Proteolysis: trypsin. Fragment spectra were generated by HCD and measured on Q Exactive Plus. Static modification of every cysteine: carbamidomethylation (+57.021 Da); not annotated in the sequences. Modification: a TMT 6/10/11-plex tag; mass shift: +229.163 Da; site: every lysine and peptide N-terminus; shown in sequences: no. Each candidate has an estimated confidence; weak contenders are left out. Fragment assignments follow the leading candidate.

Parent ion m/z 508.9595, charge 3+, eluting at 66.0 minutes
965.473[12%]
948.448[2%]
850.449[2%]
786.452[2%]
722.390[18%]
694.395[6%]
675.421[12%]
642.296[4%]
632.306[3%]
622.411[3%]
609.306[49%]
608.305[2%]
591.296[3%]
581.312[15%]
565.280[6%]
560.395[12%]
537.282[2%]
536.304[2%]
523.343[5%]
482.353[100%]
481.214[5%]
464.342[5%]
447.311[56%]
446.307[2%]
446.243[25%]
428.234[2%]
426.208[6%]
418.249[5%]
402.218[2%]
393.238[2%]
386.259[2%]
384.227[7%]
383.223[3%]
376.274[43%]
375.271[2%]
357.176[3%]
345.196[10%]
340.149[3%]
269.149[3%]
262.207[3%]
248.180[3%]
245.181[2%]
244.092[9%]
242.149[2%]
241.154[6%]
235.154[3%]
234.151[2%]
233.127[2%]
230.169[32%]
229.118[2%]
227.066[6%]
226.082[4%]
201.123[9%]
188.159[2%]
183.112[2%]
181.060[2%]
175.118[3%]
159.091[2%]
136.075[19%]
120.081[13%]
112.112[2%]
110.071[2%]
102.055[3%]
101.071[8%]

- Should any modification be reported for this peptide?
  Modifications to report: none.

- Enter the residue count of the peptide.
  Residues: 9.

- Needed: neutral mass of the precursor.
  A neutral mass of 1523.857 Da follows from (m/z − 1.00728) × 3.

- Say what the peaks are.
  376.274 (y1 +K) | 447.311 (y2 +A) | 560.395 (y3 +L) | 675.421 (y4 +D) | 345.196 (b1 +D) | 446.243 (b2 +T) | 609.306 (b3 +Y) | 722.390 (b4 +L) | 850.449 (b5 +Q) | 965.473 (b6 +D) | 786.452 (y5-NH3) | 393.238 (y5-H2O^2+) | 428.234 (b2-H2O) | 591.296 (b3-H2O) | 948.448 (b6-NH3) | 418.249 (a2) | 581.312 (a3) | 694.395 (a4) | 201.123 (internal-DL-CO) | 229.118 (internal-DL) | 242.149 (internal-LQ) | 244.092 (internal-QD) | 357.176 (internal-LQD) | 101.071 (Q immonium) | 136.075 (Y immonium) | 230.169 (cleaved tag)

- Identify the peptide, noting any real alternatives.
  DTYLQDLAK, probability 0.99

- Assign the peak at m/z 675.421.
  Ion: y4. m/z: 675.421. Corresponds to the last 4 residues (DLAK), charge 1+.

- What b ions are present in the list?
  b1, b2, b3, b4, b5 and b6.

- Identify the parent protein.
  Surfeit locus protein 6 (Surf6, P70279), residues 8 to 16.

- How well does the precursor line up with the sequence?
  The theoretical m/z is 508.9606, which gives an error of -2.2 ppm.